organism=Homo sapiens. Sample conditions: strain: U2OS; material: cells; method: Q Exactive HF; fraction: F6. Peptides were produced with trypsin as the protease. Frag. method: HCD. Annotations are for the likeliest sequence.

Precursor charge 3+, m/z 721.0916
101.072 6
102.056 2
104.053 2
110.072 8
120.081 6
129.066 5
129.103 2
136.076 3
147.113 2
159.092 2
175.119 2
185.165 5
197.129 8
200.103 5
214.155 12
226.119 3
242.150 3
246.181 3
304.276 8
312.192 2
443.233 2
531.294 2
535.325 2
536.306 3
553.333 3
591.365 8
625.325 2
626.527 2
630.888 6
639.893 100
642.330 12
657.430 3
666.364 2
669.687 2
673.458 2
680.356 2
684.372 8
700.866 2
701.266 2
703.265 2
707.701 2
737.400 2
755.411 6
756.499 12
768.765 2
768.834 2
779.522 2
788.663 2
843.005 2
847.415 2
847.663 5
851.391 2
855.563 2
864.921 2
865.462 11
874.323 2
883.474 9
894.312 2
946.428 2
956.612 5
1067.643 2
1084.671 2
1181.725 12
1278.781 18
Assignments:
- 147.113: y(1) +K
- 246.181: y(2) +V
- 657.430: y(6)
- 756.499: y(7) +V
- 855.563: y(8) +V
- 956.612: y(9) +T
- 1084.671: y(10) +Q
- 1181.725: y(11) +P
- 591.365: y(11)++
- 1278.781: y(12) +P
- 639.893: y(12)++
- 242.150: b(2) +QL
- 553.333: b(5) +PTL
- 684.372: b(6) +M
- 755.411: b(7) +A
- 883.474: b(8) +Q
- 129.103: y(1)-H2O
- 1067.643: y(10)-NH3
- 630.888: y(12)-H2O++
- 535.325: b(5)-H2O
- 536.306: b(5)-NH3
- 666.364: b(6)-H2O
- 737.400: b(7)-H2O
- 865.462: b(8)-H2O
- 101.072: a(1)
- 214.155: a(2)
- 200.103: int(AQ)
- 226.119: int(QP)
- 312.192: int(LPT)
- 443.233: int(PTLM)
- 642.330: int(PTLMAQ)
- 104.053: imm. M
Shortlist:
1. QLPTLMAQPPQTVVQVLAVK [0.90]
PTMs: none; Molecular formula: C98H169N25O27S; Calculated mass: 2160.2340 Da; Matched intensity: 74%